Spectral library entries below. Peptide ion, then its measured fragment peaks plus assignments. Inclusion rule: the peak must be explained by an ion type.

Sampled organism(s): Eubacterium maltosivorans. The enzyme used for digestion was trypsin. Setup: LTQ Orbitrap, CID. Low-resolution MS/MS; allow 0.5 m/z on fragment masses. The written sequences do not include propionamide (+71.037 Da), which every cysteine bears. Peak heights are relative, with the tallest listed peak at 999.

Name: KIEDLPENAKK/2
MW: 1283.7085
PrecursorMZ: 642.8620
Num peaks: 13
343.24 138 a3
443.28 114 y4-NH3
468.24 341 b4-H2O
486.31 510 b4
578.94 361 y10++
599.33 257 b5
633.94 999 p-H2O++
686.38 648 y6
799.28 587 y7
1010.40 206 b9
1011.32 137 b9 isotope
1043.40 663 y9
1156.51 510 y10
Chance of being right: 0.99

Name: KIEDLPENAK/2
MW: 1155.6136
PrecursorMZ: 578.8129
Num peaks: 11
201.12 86 y2-NH3
469.32 162 b4-NH3
486.12 268 b4
558.47 190 y5
570.04 999 p-H2O++
599.42 212 b5
671.49 413 y6
672.42 156 y6 isotope
786.41 104 y7
825.36 85 b7
1010.64 192 b9
Chance of being right: 0.99

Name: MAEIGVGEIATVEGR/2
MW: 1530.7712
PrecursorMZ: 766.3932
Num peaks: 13
361.20 344 y3
460.39 132 y4
561.23 293 y5
600.90 144 y12++
640.20 113 b7-H2O
756.97 509 p-H2O++
874.50 269 y8
900.32 323 b9
931.37 999 y9
971.30 343 b10
1072.39 163 b11
1087.57 892 y11
1282.65 115 b13-H2O
Chance of being right: 0.99